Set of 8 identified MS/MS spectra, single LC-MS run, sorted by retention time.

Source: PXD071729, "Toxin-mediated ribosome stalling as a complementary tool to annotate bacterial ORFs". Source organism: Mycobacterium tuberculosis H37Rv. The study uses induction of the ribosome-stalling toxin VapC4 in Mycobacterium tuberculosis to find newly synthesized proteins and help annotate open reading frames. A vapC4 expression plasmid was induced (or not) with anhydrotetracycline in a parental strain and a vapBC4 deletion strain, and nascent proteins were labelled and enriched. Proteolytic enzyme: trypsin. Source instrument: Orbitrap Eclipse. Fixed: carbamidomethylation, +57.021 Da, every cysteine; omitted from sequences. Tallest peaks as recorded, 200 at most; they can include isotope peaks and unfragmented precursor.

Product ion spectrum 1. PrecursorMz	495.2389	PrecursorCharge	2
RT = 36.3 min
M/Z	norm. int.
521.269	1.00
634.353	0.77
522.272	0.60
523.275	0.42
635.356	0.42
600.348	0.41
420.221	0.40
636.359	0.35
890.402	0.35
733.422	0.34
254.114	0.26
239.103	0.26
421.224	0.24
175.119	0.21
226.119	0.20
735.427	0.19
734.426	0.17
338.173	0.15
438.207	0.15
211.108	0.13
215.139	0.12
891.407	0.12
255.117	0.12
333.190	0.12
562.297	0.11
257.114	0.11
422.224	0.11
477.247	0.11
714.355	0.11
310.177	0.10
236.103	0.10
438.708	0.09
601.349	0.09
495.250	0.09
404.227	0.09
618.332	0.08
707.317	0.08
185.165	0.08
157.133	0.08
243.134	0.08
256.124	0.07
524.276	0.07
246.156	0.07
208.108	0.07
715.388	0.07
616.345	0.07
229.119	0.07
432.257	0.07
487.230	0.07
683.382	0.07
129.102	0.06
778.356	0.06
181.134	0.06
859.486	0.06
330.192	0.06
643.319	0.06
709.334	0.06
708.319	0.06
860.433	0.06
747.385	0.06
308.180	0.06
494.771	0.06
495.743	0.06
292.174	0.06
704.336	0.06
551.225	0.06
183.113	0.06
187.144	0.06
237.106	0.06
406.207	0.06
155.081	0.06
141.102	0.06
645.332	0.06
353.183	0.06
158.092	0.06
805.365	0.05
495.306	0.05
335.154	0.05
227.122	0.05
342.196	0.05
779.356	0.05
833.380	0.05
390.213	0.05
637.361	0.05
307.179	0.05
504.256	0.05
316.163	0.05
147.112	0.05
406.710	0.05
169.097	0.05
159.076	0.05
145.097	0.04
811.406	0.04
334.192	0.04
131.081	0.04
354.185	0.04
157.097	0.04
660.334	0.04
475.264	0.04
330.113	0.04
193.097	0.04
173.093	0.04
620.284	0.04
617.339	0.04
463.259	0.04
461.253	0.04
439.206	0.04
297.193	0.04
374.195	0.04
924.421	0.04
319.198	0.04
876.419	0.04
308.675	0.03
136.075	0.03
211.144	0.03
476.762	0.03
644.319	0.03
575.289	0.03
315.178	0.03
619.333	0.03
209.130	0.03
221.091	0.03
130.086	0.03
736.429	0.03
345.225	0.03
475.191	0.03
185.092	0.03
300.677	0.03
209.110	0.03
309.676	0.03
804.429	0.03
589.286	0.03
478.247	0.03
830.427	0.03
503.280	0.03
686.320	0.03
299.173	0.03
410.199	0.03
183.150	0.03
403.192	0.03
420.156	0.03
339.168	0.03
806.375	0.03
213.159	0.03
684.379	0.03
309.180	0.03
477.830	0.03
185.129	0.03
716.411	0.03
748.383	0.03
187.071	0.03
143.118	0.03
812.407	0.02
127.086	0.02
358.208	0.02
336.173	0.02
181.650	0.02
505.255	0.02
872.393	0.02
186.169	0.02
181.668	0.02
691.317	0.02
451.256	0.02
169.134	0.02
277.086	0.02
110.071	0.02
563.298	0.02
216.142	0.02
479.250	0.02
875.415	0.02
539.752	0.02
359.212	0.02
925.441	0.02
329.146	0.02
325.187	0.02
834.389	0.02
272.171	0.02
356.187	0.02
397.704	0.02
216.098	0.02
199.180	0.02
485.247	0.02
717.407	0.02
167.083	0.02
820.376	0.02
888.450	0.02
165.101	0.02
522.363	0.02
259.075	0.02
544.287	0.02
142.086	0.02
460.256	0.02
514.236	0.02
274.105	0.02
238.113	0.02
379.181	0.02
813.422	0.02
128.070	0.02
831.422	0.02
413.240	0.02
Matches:
1) VGEENAGWK [highly likely, 90%]
Explained peaks: 890.402 is y(8); 891.407 is y(8) 13C; 333.190 is y(2); 129.102 is a(2); 704.336 is y(6); 833.380 is y(7); 390.213 is y(3); 316.163 is y(2)-NH3; 147.112 is y(1); 334.192 is y(2) 13C; 157.097 is b(2); 461.253 is y(4); 575.289 is y(5); 130.086 is y(1)-NH3; 686.320 is y(6)-H2O; 872.393 is y(8)-H2O; 834.389 is y(7) 13C
Looks chimeric with: ATATTISQM[Oxidation]SASAAR, 3+, precursor 494.91. Ions: 173.093 is b(2); 175.119 is y(1); 246.156 is y(2); 404.227 is y(4); 475.264 is y(5); 562.297 is y(6); 709.334 is y(7); 924.421 is y(9)

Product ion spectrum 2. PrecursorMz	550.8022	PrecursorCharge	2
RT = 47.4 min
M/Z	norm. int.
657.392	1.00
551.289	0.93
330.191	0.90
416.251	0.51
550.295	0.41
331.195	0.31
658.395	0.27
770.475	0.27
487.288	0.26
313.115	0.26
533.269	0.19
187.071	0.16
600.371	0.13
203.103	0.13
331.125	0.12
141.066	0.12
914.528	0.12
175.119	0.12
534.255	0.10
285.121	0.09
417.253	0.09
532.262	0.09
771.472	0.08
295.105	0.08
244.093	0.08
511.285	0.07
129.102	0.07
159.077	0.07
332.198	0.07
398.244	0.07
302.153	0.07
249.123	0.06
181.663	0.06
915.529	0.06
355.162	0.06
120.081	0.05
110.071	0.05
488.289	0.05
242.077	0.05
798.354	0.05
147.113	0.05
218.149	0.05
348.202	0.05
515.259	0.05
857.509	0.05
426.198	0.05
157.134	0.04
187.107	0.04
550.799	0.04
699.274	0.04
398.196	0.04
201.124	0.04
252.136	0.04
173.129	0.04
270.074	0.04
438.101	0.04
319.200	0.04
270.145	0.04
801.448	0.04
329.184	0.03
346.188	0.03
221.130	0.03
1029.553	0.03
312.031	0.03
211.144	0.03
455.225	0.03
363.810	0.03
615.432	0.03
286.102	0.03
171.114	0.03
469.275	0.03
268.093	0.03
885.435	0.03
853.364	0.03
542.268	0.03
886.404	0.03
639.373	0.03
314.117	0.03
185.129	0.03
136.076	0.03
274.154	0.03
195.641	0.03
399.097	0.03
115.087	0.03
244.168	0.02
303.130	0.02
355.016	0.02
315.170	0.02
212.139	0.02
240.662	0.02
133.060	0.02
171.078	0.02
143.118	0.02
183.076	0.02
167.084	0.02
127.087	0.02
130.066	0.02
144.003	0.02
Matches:
1) ADGSIGLAPTAK [almost certain, 99%]
Explained peaks: 657.392 is y(7); 416.251 is y(4); 658.395 is y(7) 13C; 770.475 is y(8); 487.288 is y(5); 313.115 is b(4)-H2O; 187.071 is b(2); 600.371 is y(6); 331.125 is b(4); 914.528 is y(10); 417.253 is y(4) 13C; 771.472 is y(8) 13C; 244.093 is b(3); 129.102 is y(1)-H2O; 159.077 is a(2); 398.244 is y(4)-H2O; 915.529 is y(10) 13C; 488.289 is y(5) 13C; 147.113 is y(1); 218.149 is y(2); 857.509 is y(9); 426.198 is b(5)-H2O; 157.134 is int(LA-CO); 550.799 is p++; 201.124 is y(2)-NH3; 252.136 is int(APT-H2O); 319.200 is y(3); 270.145 is int(APT); 1029.553 is y(11); 171.114 is int(IG); 469.275 is y(5)-H2O; 314.117 is b(4)-H2O 13C; 185.129 is int(LA); 303.130 is a(4); 143.118 is int(IG-CO)

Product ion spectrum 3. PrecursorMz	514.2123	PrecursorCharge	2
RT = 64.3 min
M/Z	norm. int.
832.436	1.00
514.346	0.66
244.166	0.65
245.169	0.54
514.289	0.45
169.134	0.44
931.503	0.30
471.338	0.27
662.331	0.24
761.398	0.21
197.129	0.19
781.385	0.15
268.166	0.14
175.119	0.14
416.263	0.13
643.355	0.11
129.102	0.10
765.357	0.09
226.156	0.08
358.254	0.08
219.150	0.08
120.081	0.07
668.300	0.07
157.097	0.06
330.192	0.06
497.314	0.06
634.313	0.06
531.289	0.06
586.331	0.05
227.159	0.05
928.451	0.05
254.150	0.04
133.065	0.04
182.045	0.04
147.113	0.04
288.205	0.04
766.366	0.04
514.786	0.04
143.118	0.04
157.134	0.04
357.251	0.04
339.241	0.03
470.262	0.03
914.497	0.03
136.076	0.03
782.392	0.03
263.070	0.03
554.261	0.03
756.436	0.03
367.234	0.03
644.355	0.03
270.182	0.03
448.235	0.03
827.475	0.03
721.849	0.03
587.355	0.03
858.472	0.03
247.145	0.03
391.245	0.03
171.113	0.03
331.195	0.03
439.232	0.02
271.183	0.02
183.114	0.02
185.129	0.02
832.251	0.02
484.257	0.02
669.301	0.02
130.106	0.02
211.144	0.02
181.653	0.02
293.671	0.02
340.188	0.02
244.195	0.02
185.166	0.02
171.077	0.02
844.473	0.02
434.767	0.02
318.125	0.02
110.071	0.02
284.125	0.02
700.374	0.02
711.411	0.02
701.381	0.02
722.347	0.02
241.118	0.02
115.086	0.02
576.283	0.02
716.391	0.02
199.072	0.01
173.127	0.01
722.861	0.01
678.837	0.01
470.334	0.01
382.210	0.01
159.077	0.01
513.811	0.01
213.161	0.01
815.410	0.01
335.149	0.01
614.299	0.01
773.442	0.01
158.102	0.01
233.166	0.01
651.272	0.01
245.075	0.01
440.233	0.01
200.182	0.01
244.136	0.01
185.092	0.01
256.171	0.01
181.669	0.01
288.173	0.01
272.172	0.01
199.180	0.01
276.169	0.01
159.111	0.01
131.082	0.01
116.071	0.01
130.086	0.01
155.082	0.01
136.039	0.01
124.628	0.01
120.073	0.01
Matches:
1) DM[Oxidation]MWICR [highly likely, 90%]
Explained peaks: 175.119 is y(1); 765.357 is y(5); 634.313 is y(4); 766.366 is y(5) 13C; 263.070 is b(2); 448.235 is y(3); 318.125 is y(2)-NH3; 199.072 is b(2)-CH4SO; 335.149 is y(2)
Looks chimeric with: LSALGPGGLSR, 2+, precursor 514.30. Ions: 586.331 is y(6); 643.355 is y(7); 756.436 is y(8); 827.475 is y(9)

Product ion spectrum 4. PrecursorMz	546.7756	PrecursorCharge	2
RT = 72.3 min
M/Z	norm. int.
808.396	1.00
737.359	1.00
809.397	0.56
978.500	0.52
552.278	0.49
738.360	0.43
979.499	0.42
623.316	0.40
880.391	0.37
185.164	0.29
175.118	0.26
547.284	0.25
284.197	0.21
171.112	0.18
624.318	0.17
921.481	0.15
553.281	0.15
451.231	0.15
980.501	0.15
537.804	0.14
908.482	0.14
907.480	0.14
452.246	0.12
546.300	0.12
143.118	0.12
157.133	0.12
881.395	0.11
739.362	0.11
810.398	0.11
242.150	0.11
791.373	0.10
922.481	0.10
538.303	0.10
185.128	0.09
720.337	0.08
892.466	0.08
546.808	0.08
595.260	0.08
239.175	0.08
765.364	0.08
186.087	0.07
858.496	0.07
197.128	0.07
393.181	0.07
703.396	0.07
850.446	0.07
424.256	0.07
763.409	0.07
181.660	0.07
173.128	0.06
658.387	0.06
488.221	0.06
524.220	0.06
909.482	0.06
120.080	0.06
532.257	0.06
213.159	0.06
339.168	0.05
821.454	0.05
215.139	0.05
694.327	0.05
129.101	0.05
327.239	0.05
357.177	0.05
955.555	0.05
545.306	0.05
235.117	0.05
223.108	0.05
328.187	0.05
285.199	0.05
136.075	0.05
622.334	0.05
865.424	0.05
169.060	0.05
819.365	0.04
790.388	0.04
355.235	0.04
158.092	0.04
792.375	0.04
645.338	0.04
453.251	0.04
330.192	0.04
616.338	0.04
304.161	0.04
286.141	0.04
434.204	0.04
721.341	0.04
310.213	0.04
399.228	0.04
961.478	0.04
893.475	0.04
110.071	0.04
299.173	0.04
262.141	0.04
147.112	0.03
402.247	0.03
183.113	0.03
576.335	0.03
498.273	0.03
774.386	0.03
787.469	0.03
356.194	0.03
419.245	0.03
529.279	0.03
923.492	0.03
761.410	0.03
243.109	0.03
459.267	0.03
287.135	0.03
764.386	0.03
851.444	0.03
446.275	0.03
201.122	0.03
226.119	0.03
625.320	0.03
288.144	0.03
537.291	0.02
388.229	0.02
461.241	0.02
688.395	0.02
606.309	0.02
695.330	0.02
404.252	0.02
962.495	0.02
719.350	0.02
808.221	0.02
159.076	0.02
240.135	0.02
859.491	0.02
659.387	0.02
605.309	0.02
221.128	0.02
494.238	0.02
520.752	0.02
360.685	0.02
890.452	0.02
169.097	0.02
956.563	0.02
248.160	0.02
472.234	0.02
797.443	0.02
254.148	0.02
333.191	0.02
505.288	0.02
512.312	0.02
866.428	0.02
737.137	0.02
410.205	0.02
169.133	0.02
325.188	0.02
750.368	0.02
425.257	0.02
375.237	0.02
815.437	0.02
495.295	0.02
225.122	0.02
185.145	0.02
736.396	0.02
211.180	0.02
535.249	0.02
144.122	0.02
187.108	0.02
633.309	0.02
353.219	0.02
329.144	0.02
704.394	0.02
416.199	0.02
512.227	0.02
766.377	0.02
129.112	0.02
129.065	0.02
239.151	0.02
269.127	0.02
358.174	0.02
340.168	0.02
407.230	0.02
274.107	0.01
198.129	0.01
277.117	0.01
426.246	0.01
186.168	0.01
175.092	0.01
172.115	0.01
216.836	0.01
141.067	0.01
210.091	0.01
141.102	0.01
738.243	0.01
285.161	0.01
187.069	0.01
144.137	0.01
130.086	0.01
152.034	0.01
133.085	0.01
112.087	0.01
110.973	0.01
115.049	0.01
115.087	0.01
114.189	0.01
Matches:
1) LVDAVAMMDK [highly likely, 90%]
Explained peaks: 880.391 is y(8); 185.164 is a(2); 881.395 is y(8) 13C; 595.260 is y(5); 765.364 is y(7); 393.181 is y(3); 524.220 is y(4); 213.159 is b(2); 694.327 is y(6); 129.101 is y(1)-H2O; 328.187 is b(3); 399.228 is b(4); 262.141 is y(2); 147.112 is y(1); 695.330 is y(6) 13C; 186.168 is a(2) 13C; 130.086 is y(1)-NH3
Looks chimeric with: LGLANATFER, 2+, precursor 546.30. Ions: 171.112 is b(2); 175.118 is y(1); 284.197 is b(3); 304.161 is y(2); 355.235 is b(4); 451.231 is y(3); 552.278 is y(4); 623.316 is y(5); 737.359 is y(6); 808.396 is y(7); 921.481 is y(8); 978.500 is y(9)

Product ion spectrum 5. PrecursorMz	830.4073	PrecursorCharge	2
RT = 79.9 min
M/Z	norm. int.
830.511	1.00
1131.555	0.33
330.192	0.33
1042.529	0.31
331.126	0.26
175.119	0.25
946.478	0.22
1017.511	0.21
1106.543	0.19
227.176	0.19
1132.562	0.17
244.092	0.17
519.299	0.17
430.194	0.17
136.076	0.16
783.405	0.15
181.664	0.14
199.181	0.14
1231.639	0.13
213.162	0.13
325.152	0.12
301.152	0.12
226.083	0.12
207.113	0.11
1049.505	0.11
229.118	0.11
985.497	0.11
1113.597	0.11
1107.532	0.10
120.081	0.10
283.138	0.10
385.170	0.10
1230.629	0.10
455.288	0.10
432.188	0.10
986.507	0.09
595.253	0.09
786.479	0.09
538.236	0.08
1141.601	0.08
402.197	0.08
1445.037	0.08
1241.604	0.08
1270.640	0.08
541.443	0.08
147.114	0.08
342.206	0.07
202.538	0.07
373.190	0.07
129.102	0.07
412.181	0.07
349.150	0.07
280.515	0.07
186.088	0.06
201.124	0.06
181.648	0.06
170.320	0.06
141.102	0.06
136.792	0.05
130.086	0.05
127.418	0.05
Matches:
1) VSNEVNAYTYCLVK [almost certain, 99%]
Explained peaks: 1131.555 is y(9); 331.126 is int(SNE); 946.478 is y(7); 1017.511 is y(8); 1132.562 is y(9) 13C; 519.299 is y(4); 430.194 is b(4); 136.076 is imm Y; 783.405 is y(6); 1231.639 is y(10) 13C; 301.152 is b(3); 283.138 is b(3)-H2O; 1230.629 is y(10); 538.236 is int(TYCL); 147.114 is y(1); 373.190 is int(CLV); 129.102 is y(1)-H2O; 412.181 is b(4)-H2O; 349.150 is int(NAY); 130.086 is y(1)-NH3

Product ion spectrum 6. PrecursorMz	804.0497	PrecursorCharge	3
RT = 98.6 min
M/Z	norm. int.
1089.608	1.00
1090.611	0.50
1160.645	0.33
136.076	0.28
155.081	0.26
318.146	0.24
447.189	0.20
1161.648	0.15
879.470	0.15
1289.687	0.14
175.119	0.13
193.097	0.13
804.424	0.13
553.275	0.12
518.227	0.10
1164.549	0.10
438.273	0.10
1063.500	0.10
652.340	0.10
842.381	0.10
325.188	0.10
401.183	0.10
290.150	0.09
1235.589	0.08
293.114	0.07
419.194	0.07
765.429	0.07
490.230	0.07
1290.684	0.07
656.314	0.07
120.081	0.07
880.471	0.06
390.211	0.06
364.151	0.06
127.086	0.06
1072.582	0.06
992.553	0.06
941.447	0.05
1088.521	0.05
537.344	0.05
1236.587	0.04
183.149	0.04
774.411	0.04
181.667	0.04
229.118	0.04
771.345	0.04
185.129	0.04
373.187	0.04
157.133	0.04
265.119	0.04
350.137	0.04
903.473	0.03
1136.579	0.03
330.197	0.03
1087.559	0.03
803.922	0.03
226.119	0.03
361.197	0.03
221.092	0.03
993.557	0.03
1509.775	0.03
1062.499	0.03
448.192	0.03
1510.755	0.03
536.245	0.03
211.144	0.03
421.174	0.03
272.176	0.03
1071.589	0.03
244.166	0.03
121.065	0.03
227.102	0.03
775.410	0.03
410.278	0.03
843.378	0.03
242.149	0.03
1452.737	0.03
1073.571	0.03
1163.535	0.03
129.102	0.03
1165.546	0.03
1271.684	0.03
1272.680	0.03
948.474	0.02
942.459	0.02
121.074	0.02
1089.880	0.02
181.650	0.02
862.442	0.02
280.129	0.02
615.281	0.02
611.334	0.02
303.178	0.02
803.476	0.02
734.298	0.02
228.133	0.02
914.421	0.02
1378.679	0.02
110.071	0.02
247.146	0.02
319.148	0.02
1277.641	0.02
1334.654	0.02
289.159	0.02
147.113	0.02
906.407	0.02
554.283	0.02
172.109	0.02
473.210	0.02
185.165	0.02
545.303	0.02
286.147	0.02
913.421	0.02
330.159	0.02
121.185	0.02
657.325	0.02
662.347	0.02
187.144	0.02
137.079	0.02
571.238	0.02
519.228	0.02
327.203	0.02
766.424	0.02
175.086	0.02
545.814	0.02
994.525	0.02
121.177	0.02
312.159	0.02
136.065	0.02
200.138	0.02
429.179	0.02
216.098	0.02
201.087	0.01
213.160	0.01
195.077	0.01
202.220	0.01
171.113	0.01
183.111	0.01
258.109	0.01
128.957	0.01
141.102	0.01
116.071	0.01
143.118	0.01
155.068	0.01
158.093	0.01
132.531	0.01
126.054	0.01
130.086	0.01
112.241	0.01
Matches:
1) IAGTPESQEYVFFVADSQHER [almost certain, 99%]
Explained peaks: 136.076 is imm Y; 175.119 is y(1); 842.381 is y(7); 325.188 is b(4)-H2O; 1235.589 is y(10); 656.314 is b(7); 120.081 is imm F; 941.447 is y(8); 1088.521 is y(9); 1236.587 is y(10) 13C; 771.345 is y(6); 185.129 is b(2); 157.133 is a(2); 536.245 is y(9)-NH3++; 843.378 is y(7) 13C; 242.149 is b(3); 110.071 is imm H; 1334.654 is y(11); 286.147 is y(2)-H2O; 913.421 is b(9); 137.079 is imm Y 13C; 158.093 is y(1)-NH3

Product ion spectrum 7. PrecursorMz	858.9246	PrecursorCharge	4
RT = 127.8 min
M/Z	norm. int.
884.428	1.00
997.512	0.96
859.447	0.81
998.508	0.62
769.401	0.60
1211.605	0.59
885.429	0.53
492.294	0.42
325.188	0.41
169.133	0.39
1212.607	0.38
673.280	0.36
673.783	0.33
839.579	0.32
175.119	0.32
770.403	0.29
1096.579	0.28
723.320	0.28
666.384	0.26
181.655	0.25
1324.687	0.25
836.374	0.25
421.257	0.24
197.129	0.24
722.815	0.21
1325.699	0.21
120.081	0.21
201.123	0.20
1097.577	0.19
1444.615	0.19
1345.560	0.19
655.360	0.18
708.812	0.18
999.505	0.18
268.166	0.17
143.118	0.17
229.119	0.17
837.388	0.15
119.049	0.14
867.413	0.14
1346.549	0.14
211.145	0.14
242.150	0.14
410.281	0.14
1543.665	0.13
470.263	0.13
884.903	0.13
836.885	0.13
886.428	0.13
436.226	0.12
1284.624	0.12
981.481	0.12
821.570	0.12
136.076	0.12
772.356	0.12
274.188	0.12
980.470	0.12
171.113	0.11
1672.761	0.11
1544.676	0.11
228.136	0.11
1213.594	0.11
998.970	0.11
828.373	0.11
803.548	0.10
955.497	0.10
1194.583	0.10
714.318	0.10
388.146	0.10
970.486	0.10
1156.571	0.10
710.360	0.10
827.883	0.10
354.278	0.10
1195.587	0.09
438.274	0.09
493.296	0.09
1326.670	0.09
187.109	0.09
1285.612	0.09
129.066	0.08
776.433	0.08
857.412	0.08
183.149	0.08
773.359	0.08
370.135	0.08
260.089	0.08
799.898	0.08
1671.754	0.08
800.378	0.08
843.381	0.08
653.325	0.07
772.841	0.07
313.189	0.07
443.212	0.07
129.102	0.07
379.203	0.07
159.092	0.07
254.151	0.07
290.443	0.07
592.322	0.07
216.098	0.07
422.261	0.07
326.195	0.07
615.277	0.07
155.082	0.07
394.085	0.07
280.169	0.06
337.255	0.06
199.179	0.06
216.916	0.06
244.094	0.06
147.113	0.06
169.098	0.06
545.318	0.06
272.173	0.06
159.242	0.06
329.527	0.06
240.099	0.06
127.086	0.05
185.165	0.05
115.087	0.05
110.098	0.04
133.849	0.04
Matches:
1) SGDGAEAELREDDVVQPVAGILDVLDNYAFVR [highly likely, 90%]
Explained peaks: 884.428 is y(7); 997.512 is y(8); 998.508 is y(8) 13C; 769.401 is y(6); 1211.605 is y(10); 885.429 is y(7) 13C; 492.294 is y(4); 325.188 is int(VQP); 169.133 is int(PV-CO); 1212.607 is y(10) 13C; 673.280 is b(13)++; 673.783 is b(13)++ 13C; 175.119 is y(1); 770.403 is y(6) 13C; 1096.579 is y(9); 723.320 is b(14)++ 13C; 1324.687 is y(11); 836.374 is b(16)++; 421.257 is y(3); 197.129 is int(PV); 722.815 is b(14)++; 1325.699 is y(11) 13C; 120.081 is imm F; 201.123 is int(LD-CO); 1097.577 is y(9) 13C; 1444.615 is b(14); 1345.560 is b(13); 655.360 is y(5); 999.505 is y(8) 13C2; 268.166 is int(PVA); 143.118 is int(VA-CO); 229.119 is int(LD); 867.413 is y(7)-NH3; 242.150 is int(AGI); 884.903 is b(17)++; 886.428 is y(7) 13C2; 136.076 is imm Y; 772.356 is b(15)++; 274.188 is y(2); 171.113 is int(VA); 1672.761 is b(16) 13C; 228.136 is int(VQ); 1194.583 is y(10)-NH3; 388.146 is b(5); 1195.587 is y(10)-NH3 13C; 438.274 is int(PVAGI); 493.296 is y(4) 13C; 129.066 is int(GA); 370.135 is b(5)-H2O; 260.089 is b(3); 1671.754 is b(16); 443.212 is int(EAEL); 422.261 is y(3) 13C; 244.094 is int(DGA)

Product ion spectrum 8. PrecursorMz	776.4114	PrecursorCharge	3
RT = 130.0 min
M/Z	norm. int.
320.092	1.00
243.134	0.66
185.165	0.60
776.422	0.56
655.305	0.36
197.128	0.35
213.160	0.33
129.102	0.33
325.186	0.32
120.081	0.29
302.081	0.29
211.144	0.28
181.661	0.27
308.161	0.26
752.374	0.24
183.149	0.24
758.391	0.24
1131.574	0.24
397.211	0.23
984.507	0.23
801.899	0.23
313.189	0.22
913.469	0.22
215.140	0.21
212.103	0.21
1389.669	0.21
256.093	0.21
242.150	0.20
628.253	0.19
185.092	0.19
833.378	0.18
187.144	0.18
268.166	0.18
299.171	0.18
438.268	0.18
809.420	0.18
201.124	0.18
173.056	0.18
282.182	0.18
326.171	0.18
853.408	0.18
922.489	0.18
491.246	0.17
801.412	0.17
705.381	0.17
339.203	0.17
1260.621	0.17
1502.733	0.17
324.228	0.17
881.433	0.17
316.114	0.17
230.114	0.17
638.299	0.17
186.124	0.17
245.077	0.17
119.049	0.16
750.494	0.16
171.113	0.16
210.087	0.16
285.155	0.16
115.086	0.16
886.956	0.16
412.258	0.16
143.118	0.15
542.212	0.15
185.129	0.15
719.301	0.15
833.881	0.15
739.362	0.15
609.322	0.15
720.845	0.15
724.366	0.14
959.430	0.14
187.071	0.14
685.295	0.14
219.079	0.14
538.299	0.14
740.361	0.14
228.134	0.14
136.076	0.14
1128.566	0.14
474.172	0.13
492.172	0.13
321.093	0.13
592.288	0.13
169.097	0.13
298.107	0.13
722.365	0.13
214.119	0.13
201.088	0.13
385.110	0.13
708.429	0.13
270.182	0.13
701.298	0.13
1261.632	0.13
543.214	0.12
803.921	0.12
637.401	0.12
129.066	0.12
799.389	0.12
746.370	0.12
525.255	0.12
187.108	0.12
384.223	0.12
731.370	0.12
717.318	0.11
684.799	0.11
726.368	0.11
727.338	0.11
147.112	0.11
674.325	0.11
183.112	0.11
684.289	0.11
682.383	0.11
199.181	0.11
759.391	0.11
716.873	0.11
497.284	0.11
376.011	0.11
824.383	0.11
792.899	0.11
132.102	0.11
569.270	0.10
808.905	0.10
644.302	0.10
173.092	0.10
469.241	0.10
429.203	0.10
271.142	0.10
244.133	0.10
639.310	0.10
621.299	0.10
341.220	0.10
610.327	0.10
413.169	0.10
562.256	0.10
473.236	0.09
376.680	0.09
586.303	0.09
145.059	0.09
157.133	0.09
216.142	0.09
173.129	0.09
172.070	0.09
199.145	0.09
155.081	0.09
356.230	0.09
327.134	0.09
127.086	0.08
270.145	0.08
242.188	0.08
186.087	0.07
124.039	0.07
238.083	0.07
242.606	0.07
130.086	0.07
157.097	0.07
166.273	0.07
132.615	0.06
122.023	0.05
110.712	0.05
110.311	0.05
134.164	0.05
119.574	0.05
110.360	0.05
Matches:
1) QTIAAAAVVLEEFAHALTTGADK [almost certain, 99%]
Explained peaks: 129.102 is y(1)-H2O; 325.186 is b(3)-H2O; 120.081 is imm F; 758.391 is y(8)-H2O; 1131.574 is y(11); 397.211 is b(4)-NH3; 984.507 is y(10); 913.469 is y(9); 212.103 is b(2)-H2O; 1389.669 is y(13); 326.171 is b(3)-NH3; 491.246 is y(5); 801.412 is y(15)++; 705.381 is y(7); 1260.621 is y(12); 1502.733 is y(14); 230.114 is b(2); 538.299 is b(6)-H2O; 592.288 is y(6); 1261.632 is y(12) 13C; 147.112 is y(1); 759.391 is y(8)-H2O 13C; 792.899 is y(15)-NH3++; 244.133 is y(2)-H2O; 473.236 is y(5)-H2O; 130.086 is y(1)-NH3